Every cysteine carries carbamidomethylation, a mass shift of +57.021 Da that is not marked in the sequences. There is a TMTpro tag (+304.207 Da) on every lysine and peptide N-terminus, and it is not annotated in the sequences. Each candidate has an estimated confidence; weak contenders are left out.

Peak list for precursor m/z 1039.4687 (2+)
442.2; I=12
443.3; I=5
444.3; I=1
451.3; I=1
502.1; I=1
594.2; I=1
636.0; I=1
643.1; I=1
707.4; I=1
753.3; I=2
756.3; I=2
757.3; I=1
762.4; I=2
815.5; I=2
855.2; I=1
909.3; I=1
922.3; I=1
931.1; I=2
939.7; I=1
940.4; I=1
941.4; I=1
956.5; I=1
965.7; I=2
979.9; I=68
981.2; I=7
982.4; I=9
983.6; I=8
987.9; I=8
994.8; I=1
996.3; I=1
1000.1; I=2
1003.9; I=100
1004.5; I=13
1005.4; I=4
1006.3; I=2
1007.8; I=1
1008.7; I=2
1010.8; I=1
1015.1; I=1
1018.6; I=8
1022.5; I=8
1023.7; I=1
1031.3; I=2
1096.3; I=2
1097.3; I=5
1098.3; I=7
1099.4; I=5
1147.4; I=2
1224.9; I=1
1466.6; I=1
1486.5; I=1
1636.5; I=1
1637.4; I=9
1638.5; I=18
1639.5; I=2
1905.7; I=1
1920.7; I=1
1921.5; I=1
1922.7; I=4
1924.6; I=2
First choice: CELCDDGYFGDPLGR
Estimated confidence: 0.90
Modifications: only the fixed ones | Formula: C82[13C]7H133N21[15N]2O30S2 | Mass error: +1.1 ppm | Share of listed intensity explained: 9% | Taxon: Homo sapiens | Precursor neutral mass: 2076.923 Da | Order taken from the database: C1-D5, G7-D11, P12-R15
Peak assignments:
| m/z | ion |
|---|---|
| 442.2 | y4 |
| 981.2 | y9 |
| 982.4 | b5 |
| 1097.3 | b6 |

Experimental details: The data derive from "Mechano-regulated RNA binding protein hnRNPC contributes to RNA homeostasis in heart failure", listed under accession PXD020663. Biological source: Homo sapiens. The peptides result from digestion with trypsin. Instrument = Orbitrap Fusion Lumos; fragmentation = CID. Fragment masses are of low resolution, good to about 0.5 m/z.